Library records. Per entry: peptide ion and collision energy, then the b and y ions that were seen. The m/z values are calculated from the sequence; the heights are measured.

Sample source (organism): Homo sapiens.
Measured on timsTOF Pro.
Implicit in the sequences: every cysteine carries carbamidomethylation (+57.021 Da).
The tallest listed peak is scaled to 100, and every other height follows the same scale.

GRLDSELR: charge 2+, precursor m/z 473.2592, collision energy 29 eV
214.130|31 b2
288.203|57 y2
327.214|9 b3
417.246|14 y3
442.241|33 b4
504.278|20 y4
529.273|48 b5
619.305|22 y5
658.315|100 b6
732.389|33 y6
771.400|24 b7

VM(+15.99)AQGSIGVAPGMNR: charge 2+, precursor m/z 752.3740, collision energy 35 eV
247.111|37 b2
318.148|75 b3
446.207|69 b4
477.224|61 y4
574.277|82 y5
590.260|55 b6
645.314|81 y6
703.344|47 b7
744.382|72 y7
760.366|50 b8
801.404|100 y8
914.488|70 y9
930.471|46 b10
1001.520|26 y10
1058.541|18 y11
1186.600|30 y12
1257.637|21 y13
1329.629|34 b14

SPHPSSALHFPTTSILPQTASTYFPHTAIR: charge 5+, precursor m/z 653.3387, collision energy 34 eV
288.203|19 y2
322.151|45 b3
347.703|27 y6 2+
359.240|15 y3
389.198|34 b8 2+
419.204|15 b4
421.238|36 y7 2+
457.728|48 b9 2+
460.288|50 y4
506.236|10 b5
531.262|31 b10 2+
553.293|32 y9 2+
579.788|18 b11 2+
593.268|13 b6
596.809|27 y10 2+
597.347|41 y5
630.312|16 b12 2+
632.328|25 y11 2+
664.305|16 b7
680.836|21 b13 2+
682.852|20 y12 2+
694.399|100 y6
724.352|22 b14 2+
746.881|22 y13 2+
777.389|12 b8
780.894|16 b15 2+
795.407|19 y14 2+
837.436|19 b16 2+
841.468|59 y7
914.448|23 b9
1004.531|20 y8
1061.516|29 b10
1105.579|32 y9
1192.611|5 y10
1263.648|5 y11
1364.696|12 y12

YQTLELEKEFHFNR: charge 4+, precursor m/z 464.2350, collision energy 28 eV
289.162|57 y2
292.129|45 b2
393.177|44 b3
425.204|88 y6 2+
436.230|81 y3
489.251|81 y7 2+
506.261|57 b4
553.773|100 y8 2+
573.289|54 y4
610.315|64 y9 2+
674.836|54 y10 2+
720.358|7 y5
731.378|60 y11 2+
783.385|35 b12 2+
849.400|18 y6
977.495|57 y7
1106.538|44 y8
1219.622|44 y9